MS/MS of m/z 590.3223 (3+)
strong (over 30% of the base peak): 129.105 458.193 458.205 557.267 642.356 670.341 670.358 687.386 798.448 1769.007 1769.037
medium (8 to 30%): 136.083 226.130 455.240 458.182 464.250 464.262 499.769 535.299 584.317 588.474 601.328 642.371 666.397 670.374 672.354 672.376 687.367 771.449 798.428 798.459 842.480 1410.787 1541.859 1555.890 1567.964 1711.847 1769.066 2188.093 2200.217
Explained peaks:
455.240,b8-18^2
458.205,b4
464.250,b8^2
499.769,b9^2
557.267,b5
584.317,precursor-18^3
601.328,y6
670.358,b6
672.376,y7
771.449,y8
798.448,b7
842.480,y9
1410.787,b13
Peptide: GREDVLKEAVANKGPVS [near certain, 99%]
Monoisotopic mass: 1767.9479 Da | Precursor mass error: -1.6 ppm | Bonds covered: 9 of 16 | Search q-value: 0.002 | From protein: Cathepsin S (CTSS, P25774) | Position in protein: 233-249 | Measured neutral mass: 1767.945 Da | Stretches of unproven order: G1-D4, N12-K13, G14-S17

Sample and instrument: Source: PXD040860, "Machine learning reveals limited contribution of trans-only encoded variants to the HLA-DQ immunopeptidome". The sample was taken from Homo sapiens. Recorded for this sample: run type: fraction series; strain: IHW09043; material: HLA-homozygous B lymphoblastoid cells; medium: RPMI with 15% fetal bovine serum and sodium pyruvate; extract: HLA-DQ-bound peptides (SPVL3 antibody affinity eluate); fraction: RP-HPLC fraction 18. These peptides were analyzed without prior protease digestion. The measurements were made on TripleTOF 5600.